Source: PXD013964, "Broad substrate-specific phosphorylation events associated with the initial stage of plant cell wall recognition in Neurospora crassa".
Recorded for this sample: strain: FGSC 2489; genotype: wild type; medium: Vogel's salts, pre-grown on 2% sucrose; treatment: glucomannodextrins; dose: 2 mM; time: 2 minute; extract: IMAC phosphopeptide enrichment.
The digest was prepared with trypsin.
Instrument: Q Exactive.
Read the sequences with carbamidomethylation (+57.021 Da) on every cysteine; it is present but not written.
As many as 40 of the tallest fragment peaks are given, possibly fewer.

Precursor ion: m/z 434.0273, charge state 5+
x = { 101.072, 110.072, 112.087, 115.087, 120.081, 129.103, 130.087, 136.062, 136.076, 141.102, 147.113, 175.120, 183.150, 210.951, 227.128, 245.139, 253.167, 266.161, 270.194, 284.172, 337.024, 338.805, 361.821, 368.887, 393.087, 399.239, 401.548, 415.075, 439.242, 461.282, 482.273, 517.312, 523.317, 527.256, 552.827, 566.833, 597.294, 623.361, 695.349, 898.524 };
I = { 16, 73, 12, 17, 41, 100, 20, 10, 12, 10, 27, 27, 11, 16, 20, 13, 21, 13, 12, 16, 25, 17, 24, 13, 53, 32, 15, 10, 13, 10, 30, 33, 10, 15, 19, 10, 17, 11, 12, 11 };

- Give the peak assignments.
  Q immonium (101.072), H immonium (110.072), R-NH3 immonium (112.087), y1-H2O (129.103), y1-NH3 (130.087), y1 (147.113), b3-H2O 2+ (175.120), b2-NH3 (253.167), y2-H2O (266.161), b2 (270.194), y2 (284.172), b4 (482.273), y4 (527.256), b10-H3PO4 2+ (566.833), b5 (597.294), y6 (695.349)

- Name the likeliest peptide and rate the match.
  IRPDDKKS[Phospho]PLLQPANEHK - 0.99

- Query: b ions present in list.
  b2, b4 and b5.

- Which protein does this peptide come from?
  Choline kinase N-terminal domain-containing protein (NCU03176, V5IPH7), residues 538 to 555.

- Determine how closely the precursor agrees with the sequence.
  The theoretical value, m/z 434.0272, yields a relative error of +0.3 ppm.